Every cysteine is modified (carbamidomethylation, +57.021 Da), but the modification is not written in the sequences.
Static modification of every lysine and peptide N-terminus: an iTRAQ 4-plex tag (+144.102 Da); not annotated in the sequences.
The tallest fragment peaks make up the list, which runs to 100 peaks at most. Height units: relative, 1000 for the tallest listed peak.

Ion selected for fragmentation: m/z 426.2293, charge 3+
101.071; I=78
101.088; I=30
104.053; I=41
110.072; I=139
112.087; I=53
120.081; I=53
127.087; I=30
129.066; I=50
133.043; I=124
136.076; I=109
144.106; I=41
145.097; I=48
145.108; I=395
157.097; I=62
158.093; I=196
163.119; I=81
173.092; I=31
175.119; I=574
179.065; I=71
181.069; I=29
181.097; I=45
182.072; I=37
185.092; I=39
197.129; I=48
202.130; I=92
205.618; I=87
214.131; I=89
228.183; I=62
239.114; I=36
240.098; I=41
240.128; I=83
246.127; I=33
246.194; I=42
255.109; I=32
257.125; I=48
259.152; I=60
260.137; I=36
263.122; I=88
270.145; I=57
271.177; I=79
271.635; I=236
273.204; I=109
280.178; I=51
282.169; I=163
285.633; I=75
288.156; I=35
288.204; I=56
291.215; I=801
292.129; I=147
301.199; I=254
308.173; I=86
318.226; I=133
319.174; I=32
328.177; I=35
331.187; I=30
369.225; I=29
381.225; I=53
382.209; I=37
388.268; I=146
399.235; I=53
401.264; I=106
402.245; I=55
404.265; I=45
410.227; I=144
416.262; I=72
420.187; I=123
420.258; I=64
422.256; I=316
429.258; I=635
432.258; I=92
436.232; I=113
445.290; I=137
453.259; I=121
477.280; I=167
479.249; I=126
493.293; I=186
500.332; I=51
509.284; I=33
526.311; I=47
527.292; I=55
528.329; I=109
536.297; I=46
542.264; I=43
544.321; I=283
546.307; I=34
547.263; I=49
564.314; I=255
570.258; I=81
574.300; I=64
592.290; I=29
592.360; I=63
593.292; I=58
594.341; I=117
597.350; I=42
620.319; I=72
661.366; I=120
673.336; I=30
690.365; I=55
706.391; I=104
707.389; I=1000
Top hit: HQCITAMK
Conf.: 0.99
Close rivals: none
Elemental formula: C48[13C]6H93N15[15N]2O14S2 | Monoisotopic mass: 1275.6671 Da | Precursor error: -0.8 ppm | Share of listed intensity explained: 26% | Bonds covered: 7 of 7 | From protein: Nuclear pore complex protein Nup98-Nup96 (Nup98, Q6PFD9) | Protein positions: 186-193 | Residues whose order the peaks leave open: none
Fragment matches: 101.071 is immonium Q | 104.053 is immonium M | 110.072 is immonium H | 133.043 is immonium C(cam) | 145.108 is cleaved tag | 205.618 is b2 2+ | 273.204 is y1-H2O | 282.169 is b1 | 285.633 is b3 2+ | 291.215 is y1 | 410.227 is b2 | 422.256 is y2 | 493.293 is y3 | 542.264 is a3 | 570.258 is b3 | 594.341 is y4

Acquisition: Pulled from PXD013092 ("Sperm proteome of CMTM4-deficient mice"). The specimen is from Mus musculus. The sample: material: sperm; itraq mix: Cmtm4 knockout and wild type. The peptides come from proteins digested with trypsin. The experiment used Q Exactive as its mass spectrometer.